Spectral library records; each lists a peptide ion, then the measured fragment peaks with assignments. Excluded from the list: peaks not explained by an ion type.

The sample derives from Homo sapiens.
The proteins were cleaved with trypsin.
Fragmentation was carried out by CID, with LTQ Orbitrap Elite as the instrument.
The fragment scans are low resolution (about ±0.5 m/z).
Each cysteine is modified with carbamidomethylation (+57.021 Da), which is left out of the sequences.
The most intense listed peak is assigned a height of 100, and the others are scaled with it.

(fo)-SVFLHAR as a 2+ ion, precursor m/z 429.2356
383.20(100) (y_3); 496.27(69) (y_4); 322.24(46) (y_5++); 362.07(29) (b_3); 643.47(26) (y_5);
246.12(21) (y_2); 644.51(12) (y_5 M+1); 497.24(11) (y_4 M+1); 187.06(9) (a_2); 175.11(8) (y_1);
384.10(6) (y_3 M+1); 363.24(5) (b_3 M+1); 197.11(5) (b_2-H2O); 344.17(4) (b_3-H2O); 479.24(4) (y_4-NH3);
612.24(4) (b_5); 215.07(4) (b_2); 683.28(4) (b_6); 158.17(3) (y_1-NH3); 334.09(2) (a_3);
228.09(2) (y_2-H2O)
Chance of being right: 85%
Could also be: S(fo)VFLHAR (5%)

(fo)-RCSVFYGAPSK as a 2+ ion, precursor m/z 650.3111
969.49(100) (b_8); 970.51(29) (b_8 M+1); 898.47(20) (b_7); 331.20(20) (y_3); 941.55(19) (a_8);
678.34(18) (b_5); 459.32(13) (y_5); 841.43(12) (b_6); 899.44(10) (b_7 M+1); 1153.66(8) (b_10);
622.41(7) (y_6); 531.21(7) (b_4); 951.50(6) (b_8-H2O); 842.60(6) (b_6 M+1); 769.47(6) (y_7);
955.55(4) (y_9); 813.42(4) (a_6); 1136.59(3) (b_10-NH3); 345.22(3) (b_2); 679.27(2) (b_5 M+1);
1154.77(2) (b_10 M+1); 880.39(2) (b_7-H2O); 432.29(2) (b_3)
Chance of being right: 85%

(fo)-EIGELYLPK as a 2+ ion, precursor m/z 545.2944
846.41(100) (b_7); 733.19(95) (b_6); 819.65(67) (y_7); 520.32(63) (y_4); 357.39(48) (y_3);
244.23(47) (y_2); 633.34(32) (y_5); 457.23(29) (b_4); 570.30(27) (b_5); 328.23(17) (b_3);
271.16(14) (b_2); 466.85(13) (y_8++); 762.53(11) (y_6); 715.50(7) (b_6-H2O); 943.45(4) (b_8);
439.17(4) (b_4-H2O); 226.12(3) (y_2-H2O); 243.17(3) (a_2); 358.37(3) (y_3 M+1); 744.44(3) (y_6-H2O);
705.40(2) (a_6)
Chance of being right: 90%

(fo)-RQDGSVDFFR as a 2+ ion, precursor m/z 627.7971
786.33(100) (b_7); 469.20(68) (y_3); 428.17(50) (b_3); 827.43(33) (y_7); 787.38(18) (b_7 M+1);
584.27(15) (y_4); 828.50(14) (y_7 M+1); 470.35(13) (y_3 M+1); 933.48(10) (b_8); 768.42(8) (b_7-H2O);
942.52(8) (y_8); 770.47(7) (y_6); 185.08(5) (b_1); 1080.51(4) (b_9); 410.16(3) (b_3-H2O);
671.24(2) (b_6); 683.39(2) (y_5)
Chance of being right: 85%